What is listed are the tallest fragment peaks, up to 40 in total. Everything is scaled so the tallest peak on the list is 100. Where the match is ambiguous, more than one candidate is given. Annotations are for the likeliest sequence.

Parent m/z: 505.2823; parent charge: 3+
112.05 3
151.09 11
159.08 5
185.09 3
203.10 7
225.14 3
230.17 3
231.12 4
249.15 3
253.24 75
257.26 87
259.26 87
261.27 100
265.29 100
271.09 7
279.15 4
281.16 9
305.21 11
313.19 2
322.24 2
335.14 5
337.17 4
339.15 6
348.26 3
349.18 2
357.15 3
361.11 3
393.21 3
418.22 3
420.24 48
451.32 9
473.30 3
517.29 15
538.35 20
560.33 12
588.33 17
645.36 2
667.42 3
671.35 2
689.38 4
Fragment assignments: 305.21 -> tag ion, 420.24 -> b1, 451.32 -> y1, 517.29 -> b2, 538.35 -> y2, 560.33 -> a3, 588.33 -> b3, 689.38 -> b4
Top hit: (tmtpro)-DPATGTESK(tmtpro)
Probability: 99%
Mods: a TMTpro tag on the N-terminus and a TMTpro tag on K9 | Formula: C52[13C]14H110N12[15N]4O23 | Calculated mass: 1512.8281 Da | Explained intensity: 20% | Backbone bonds with an ion: 6 of 8 | Protein: Minor histocompatibility antigen H13 (I79_008888, G3HEA9) | Protein's organism: Cricetulus griseus | Order not fixed by the main ion series: G5-E7

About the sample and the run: Source organism: Cricetulus griseus. Experimental condition: run type: fraction series; strain: CHO-K1 GS; material: cells; extract: tryptic peptides, high pH reversed-phase fraction; fraction: fraction 1. Peptides were produced with trypsin as the protease. Data were collected on timsTOF Pro.